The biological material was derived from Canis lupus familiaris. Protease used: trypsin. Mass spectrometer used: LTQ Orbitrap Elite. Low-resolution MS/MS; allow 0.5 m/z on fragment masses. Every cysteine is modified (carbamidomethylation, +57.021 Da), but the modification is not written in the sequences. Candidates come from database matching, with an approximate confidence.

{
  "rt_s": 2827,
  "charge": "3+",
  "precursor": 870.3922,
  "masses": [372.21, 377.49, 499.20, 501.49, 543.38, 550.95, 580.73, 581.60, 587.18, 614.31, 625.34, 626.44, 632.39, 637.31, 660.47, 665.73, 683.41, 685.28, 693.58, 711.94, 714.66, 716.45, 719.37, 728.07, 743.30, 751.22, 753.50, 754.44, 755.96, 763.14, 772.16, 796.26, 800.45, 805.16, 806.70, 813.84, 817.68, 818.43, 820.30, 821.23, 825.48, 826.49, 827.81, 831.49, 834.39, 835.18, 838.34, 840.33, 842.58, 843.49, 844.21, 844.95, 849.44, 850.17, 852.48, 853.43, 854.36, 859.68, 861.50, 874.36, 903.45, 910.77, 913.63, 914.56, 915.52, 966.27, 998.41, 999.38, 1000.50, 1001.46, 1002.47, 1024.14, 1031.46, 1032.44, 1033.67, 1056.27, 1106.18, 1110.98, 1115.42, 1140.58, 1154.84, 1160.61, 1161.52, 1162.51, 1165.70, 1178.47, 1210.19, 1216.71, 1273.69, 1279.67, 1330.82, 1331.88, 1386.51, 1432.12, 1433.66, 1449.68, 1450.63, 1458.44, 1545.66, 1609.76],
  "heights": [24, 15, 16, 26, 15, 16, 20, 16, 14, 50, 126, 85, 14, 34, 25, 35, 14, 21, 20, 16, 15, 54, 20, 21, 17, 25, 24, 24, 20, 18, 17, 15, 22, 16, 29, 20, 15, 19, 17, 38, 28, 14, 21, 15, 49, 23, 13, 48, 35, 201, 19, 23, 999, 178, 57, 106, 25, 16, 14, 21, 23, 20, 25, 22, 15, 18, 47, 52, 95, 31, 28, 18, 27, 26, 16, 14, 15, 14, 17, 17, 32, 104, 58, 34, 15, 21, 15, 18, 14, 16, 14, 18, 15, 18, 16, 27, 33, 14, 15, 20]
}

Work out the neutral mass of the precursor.
Subtract 1.00728 from the m/z and multiply the result by 3: 2608.155 Da.

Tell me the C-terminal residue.
K, that is, lysine.

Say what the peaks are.
372.21: y4+, 625.34: y7+, 753.50: y8+, 913.63: y9+, 1000.50: y10+, 1160.61: y11+, 637.31: y12++, 853.43: y16++, 998.41: y18++, 614.31: b6+, 903.45: b8+, 1031.46: b9+, 1178.47: b10+, 1449.68: b13+, 1609.76: b14+, 1001.46: y10+ isotope

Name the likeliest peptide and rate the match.
GAVRDDCEQM(ox)TGLCSCKPGVAGPK, almost certain

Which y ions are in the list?
y4, y7, y8, y9, y10, y11, y12, y16 and y18.